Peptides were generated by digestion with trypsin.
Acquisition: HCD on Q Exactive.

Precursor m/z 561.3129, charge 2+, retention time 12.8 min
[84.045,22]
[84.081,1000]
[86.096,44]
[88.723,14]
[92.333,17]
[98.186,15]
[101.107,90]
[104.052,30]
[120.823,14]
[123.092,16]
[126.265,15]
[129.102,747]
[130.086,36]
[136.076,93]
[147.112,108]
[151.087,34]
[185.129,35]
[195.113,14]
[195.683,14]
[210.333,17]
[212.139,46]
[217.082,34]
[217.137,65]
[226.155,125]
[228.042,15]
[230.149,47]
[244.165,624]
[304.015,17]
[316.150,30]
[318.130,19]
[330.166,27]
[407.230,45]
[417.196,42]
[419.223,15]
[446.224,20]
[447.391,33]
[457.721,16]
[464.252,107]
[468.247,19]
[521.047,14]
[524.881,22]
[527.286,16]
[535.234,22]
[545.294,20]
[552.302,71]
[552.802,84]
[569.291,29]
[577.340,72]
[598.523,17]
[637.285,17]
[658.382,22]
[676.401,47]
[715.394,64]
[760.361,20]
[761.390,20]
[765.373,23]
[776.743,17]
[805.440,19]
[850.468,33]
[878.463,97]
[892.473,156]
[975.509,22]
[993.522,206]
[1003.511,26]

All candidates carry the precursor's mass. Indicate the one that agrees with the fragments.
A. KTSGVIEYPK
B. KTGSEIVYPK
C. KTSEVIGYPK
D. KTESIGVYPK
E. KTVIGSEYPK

C. Matched ions (b and y): 10 for A, 9 for B, 16 for C, 11 for D and 9 for E.

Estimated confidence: 99%
Matched peaks:
  84.045 E-H2O immonium
  84.081 K-NH3 immonium
  86.096 L/I immonium
  101.107 a1
  129.102 y1-H2O
  130.086 y1-NH3
  136.076 Y immonium
  147.112 y1
  212.139 b2-H2O
  217.082 SE internal
  226.155 y2-H2O
  230.149 b2
  244.165 y2
  316.150 SEV internal
  318.130 TSE internal
  407.230 y3
  417.196 TSEV internal
  446.224 b4
  464.252 y4
  527.286 b5-H2O
  545.294 b5
  552.302 precursor-H2O++
  552.802 precursor-NH3++
  577.340 y5
  658.382 b6
  676.401 y6
  715.394 b7
  805.440 y7
  850.468 a8
  878.463 b8
  892.473 y8
  975.509 b9
  993.522 y9